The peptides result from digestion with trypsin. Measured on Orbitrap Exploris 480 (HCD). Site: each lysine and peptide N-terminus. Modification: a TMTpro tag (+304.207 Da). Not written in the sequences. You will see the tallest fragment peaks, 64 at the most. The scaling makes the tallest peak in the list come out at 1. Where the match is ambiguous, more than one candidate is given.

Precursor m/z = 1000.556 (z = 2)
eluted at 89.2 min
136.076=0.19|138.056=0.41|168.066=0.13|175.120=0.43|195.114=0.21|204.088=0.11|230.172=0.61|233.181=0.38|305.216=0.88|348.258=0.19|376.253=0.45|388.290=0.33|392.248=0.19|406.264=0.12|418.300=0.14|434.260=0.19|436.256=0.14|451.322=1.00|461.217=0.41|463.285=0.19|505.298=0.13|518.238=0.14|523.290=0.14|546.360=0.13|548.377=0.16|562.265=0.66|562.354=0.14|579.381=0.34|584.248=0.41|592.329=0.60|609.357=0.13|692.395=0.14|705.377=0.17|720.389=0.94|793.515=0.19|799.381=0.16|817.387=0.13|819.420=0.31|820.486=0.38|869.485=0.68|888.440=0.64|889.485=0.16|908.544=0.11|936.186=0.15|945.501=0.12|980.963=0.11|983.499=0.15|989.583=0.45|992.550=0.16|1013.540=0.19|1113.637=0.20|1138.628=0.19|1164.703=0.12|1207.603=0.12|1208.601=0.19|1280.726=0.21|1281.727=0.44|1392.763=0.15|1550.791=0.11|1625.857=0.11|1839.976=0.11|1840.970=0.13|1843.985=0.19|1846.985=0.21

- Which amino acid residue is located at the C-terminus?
  Residue: lysine (K).

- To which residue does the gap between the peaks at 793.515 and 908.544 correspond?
  The spacing comes out at 115.029. That corresponds to aspartate (D), residue mass 115.027.

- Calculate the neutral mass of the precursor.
  Using (m/z − 1.00728) × 2, the mass is 1999.097 Da.

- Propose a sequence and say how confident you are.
  ASEQPAGFDTLQK
Certainty: high, 99%
Next best: none close

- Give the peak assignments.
  451.32 -> y1, 720.39 -> b4, 305.22 -> whole tag, 592.33 -> b3, 376.25 -> b1, 579.38 -> y2, 1280.73 -> y9, 793.52 -> y4, 348.26 -> a1, 463.29 -> b2, 692.40 -> a4, 562.35 -> y2-NH3, 945.50 -> b7, 1207.60 -> b9, 908.54 -> y5

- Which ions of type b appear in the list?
  b1, b2, b3, b4, b7 and b9.